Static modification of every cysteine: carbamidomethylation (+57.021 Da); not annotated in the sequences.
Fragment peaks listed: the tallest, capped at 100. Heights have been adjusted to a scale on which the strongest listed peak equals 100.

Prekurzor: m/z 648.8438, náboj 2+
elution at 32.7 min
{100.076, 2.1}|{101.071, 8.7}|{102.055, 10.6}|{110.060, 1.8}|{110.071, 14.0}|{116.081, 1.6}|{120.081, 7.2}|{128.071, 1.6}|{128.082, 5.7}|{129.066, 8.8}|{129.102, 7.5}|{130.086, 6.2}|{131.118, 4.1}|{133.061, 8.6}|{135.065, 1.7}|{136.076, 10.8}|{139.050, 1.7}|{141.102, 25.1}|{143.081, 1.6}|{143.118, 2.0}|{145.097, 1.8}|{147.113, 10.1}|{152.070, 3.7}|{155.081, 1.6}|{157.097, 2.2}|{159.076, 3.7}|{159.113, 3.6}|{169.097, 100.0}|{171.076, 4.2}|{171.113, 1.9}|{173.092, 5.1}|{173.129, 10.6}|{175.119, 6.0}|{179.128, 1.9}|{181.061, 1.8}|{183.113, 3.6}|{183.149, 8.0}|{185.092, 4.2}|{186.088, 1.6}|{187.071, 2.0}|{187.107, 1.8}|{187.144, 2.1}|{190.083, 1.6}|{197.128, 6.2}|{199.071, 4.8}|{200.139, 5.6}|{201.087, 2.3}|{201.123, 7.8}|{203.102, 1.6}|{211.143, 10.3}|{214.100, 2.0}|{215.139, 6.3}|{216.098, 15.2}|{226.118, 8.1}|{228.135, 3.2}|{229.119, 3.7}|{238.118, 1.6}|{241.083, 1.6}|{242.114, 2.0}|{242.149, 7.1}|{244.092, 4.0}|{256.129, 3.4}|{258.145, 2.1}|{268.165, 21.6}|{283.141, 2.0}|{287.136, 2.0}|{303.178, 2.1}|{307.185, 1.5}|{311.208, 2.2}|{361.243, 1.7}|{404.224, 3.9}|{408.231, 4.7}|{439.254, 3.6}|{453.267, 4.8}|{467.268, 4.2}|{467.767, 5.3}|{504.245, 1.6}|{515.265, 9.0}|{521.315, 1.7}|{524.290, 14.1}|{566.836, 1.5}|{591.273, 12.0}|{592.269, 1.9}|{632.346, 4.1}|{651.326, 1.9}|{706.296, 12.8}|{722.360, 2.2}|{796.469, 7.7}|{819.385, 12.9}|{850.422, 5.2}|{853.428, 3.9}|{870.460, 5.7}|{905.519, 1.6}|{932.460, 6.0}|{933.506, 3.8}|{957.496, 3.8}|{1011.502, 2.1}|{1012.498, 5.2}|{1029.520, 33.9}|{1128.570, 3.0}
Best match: PAVPLLN[Deamidated]SNNEK
How sure: high, 99%
Modified residues: deamidation on N7; Intensity explained: 54%
Matched peaks:
102.055  E immonium
129.102  y1-18
130.086  y1-17
141.102  a2
143.118  internal AV-28
147.113  y1
169.097  b2
171.113  internal AV
183.149  internal PL-28
197.128  internal VP
201.123  internal LN[Deamidated]-28
211.143  internal PL
216.098  internal NE-28
229.119  internal LN[Deamidated]
244.092  internal NE
258.145  y2-18
268.165  b3
439.254  internal PLLN[Deamidated]
504.245  y4
515.265  y9(2+)
591.273  y5
706.296  y6
819.385  y7
932.460  y8
1011.502  y9-18
1012.498  y9-17
1029.520  y9

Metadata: The sample is from Homo sapiens. Tryptic digestion with 16O/18O water labelling of infected versus LPS-stimulated HUVEC samples (label swap), secretome, Golgi and gel-fractionated preparations; LC-MS/MS on a Q Exactive. Experimental condition: strain: primary HUVEC; material: umbilical vein endothelial cells; mixed conditions: Rickettsia conorii infected vs LPS stimulated. The proteins had been digested by trypsin. Fragmentation used: HCD.